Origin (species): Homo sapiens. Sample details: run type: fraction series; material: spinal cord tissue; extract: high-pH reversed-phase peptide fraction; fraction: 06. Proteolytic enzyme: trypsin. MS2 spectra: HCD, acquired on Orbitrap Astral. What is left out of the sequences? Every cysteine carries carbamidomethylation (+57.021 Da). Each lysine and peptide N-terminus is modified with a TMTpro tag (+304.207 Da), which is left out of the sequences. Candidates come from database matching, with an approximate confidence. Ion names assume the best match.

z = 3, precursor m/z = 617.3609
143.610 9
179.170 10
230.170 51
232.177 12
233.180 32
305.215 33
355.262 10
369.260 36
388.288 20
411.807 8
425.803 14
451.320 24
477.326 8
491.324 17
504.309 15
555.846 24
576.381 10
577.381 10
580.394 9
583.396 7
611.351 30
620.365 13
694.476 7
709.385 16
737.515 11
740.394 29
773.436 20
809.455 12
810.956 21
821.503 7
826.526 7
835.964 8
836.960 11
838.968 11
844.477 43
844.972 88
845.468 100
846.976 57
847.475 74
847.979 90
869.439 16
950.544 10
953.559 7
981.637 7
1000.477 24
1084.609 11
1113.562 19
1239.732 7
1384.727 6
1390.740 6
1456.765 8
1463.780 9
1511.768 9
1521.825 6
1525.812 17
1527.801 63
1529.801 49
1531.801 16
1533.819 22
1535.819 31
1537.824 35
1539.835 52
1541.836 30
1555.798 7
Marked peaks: 451.32 -> y1 +K, 611.35 -> y2 +C, 740.39 -> y3 +E, 869.44 -> y4 +E, 1000.48 -> y5 +M, 1113.56 -> y6 +L, 737.52 -> b1 +K, 369.26 -> b1 2+, 425.80 -> b2 2+ +L, 981.64 -> b3 +M, 491.32 -> b3 2+, 555.85 -> b4 2+ +E, 1239.73 -> b5 +E, 620.37 -> b5 2+, 305.22 -> cleaved tag
Likeliest peptide: KLMEECK
Match probability: 0.99
Modifications: only the fixed ones
Theoretical neutral mass: 1849.0623 Da
Taxon: Homo sapiens
Observed mass: 1849.061 Da
Order not fixed by the main ion series: none